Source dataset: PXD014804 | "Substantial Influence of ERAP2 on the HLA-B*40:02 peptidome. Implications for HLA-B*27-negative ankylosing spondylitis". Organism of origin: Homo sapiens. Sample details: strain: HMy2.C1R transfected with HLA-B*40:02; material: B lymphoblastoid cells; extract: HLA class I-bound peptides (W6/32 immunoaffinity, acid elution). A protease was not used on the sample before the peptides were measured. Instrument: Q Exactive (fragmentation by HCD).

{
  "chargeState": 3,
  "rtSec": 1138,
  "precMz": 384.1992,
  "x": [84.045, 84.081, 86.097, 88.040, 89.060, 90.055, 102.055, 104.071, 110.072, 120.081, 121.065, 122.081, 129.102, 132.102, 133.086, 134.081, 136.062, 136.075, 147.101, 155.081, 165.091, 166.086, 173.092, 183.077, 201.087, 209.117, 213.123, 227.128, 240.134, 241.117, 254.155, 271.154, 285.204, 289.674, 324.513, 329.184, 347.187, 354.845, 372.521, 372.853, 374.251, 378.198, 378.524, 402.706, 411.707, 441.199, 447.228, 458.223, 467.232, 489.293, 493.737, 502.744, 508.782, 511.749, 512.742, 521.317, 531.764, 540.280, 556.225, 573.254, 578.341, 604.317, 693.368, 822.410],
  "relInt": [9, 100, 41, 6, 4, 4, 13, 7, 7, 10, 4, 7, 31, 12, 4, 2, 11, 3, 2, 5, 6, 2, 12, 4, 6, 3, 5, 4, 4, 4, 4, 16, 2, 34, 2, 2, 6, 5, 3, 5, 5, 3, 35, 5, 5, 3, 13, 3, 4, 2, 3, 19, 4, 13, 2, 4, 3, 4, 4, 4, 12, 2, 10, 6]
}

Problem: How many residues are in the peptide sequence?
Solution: 10 amino acid residues.

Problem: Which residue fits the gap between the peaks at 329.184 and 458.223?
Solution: Subtraction gives 129.039, which matches the residue mass of glutamate (E) (129.043).

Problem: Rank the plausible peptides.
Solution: KEAEDGFRKA
Conf.: 0.99
Runners-up: -

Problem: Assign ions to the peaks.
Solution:
84.045: imm(E-H2O)
84.081: imm(K-NH3)
88.040: imm(D)
90.055: y1
102.055: imm(E)
120.081: imm(F)
240.134: b2-H2O
241.117: b2-NH3
289.674: y5^2
329.184: b3
347.187: y6^2
374.251: y3
378.198: parent-H2O^3
378.524: parent-NH3^3
402.706: y7-H2O^2
411.707: y7^2
441.199: b4-NH3
447.228: y8^2
458.223: b4
489.293: internal GFRK
502.744: y9-H2O^2
511.749: y9^2
521.317: y4
556.225: b5-NH3
573.254: b5
578.341: y5
693.368: y6
822.410: y7

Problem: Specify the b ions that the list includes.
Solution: b3, b4 and b5.

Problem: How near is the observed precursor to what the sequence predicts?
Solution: Computed m/z 384.1999, giving -1.8 ppm error.